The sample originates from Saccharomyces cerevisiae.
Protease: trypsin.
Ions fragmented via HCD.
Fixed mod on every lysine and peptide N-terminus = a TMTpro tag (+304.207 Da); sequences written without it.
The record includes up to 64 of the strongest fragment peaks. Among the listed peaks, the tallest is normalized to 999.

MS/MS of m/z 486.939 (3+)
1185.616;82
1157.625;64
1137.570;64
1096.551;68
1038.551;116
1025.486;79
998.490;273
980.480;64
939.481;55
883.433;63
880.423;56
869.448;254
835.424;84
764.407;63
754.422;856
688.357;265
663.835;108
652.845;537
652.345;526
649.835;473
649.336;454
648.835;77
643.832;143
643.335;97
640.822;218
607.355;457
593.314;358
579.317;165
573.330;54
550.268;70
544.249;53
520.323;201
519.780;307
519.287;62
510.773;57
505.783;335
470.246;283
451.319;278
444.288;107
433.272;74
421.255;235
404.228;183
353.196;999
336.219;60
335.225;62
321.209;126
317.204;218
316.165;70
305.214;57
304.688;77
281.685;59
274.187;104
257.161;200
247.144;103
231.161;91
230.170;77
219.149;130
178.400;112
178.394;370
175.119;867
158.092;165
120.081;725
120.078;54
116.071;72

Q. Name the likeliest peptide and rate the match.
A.
  REDFSVFVR, 0.99

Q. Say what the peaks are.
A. Imm-F = 120.081, y1-NH3 = 158.092, y1 = 175.119, int VF-CO = 219.149, b1++ = 231.161, int VF = 247.144, y2-NH3 = 257.161, y2 = 274.187, tag ion = 305.214, b3++ = 353.196, y3-NH3 = 404.228, y3 = 421.255, b5++ = 470.246, b6-H2O++ = 510.773, b6++ = 519.780, y4 = 520.323, b2-NH3 = 573.330, b7++ = 593.314, y5 = 607.355, b3-NH3 = 688.357, y6 = 754.422, b4-NH3 = 835.424, y7 = 869.448, b5 = 939.481, y8-H2O = 980.480, y8 = 998.490, b6 = 1038.551, a7 = 1157.625, b7 = 1185.616

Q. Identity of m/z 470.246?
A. The ion observed at m/z 470.246 is b5++. It represents the first 5 residues (REDFS), charge 2+.

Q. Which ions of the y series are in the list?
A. y1, y2, y3, y4, y5, y6, y7 and y8.

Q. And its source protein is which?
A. Nucleolar protein 4 (NOP4, P37838), residues 287 to 295.